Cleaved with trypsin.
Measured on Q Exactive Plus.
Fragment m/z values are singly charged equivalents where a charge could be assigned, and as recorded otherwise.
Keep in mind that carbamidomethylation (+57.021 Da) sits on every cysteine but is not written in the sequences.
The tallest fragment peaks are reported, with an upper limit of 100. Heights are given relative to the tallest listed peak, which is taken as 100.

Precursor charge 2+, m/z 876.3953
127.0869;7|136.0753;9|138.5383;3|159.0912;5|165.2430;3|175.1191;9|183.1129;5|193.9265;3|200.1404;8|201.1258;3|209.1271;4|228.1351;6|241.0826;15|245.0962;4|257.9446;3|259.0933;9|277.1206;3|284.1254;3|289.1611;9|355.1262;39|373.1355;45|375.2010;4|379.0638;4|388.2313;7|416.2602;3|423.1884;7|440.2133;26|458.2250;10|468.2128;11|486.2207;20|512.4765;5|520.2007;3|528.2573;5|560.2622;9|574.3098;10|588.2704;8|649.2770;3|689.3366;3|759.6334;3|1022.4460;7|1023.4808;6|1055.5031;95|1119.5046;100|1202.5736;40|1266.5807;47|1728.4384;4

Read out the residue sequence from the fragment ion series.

The precursor's neutral mass is 1750.776 Da, given m/z 876.3953 and charge 2+.

y-ion ladder, read starting at the C-terminus, from H2O plus a proton (19.018):
y1 175.1191: +156.1013 = R
y 289.1611: +114.0420 = perhaps N, or G + G
y 388.2313: +99.0702 = V
y 574.3098: +186.0785 = W
y 689.3366: +115.0268 = D
y 1022.4460: +333.1094 = possibly M(+15.99) + W
y 1119.5046: +97.0586 = P
y 1266.5807: +147.0761 = F
How far from the last y ion to MH+? 485.20 = an unassigned stretch

From the N-terminus, the b series, with one proton (1.007) as its origin:
b2 259.0933: +258.0860 = perhaps E + E
b3 373.1355: +114.0422 = N
b4 486.2207: +113.0852 = L/I

Sequence with mass gaps: <258.0860>NLFP<333.1094>DWV<114.0420>R. Each L may be isoleucine.

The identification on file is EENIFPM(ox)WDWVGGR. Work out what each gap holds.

Gap 258.0860 -> EE (258.085)
Gap 333.1094 -> M(ox)W (333.115)
Gap 114.0420 -> GG (114.043)
The whole peptide comes to 1750.777 Da, against 1750.776 measured.

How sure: 0.99
Marked peaks:
159.0912  W immonium
175.1191  y1+
200.1404  int. NI-CO
228.1351  int. NI
241.0826  b2-H2O+
245.0962  int. PM(ox)
259.0933  b2+
289.1611  y3+
355.1262  b3-H2O+
373.1355  b3+
375.2010  int. NIF
388.2313  y4+
458.2250  a4+
468.2128  b4-H2O+
486.2207  b4+
528.2573  y9-CH4SO++
560.2622  y9++
574.3098  y5+
689.3366  y6+
1022.4460  y8+
1055.5031  y9-CH4SO+
1119.5046  y9+
1202.5736  y10-CH4SO+
1266.5807  y10+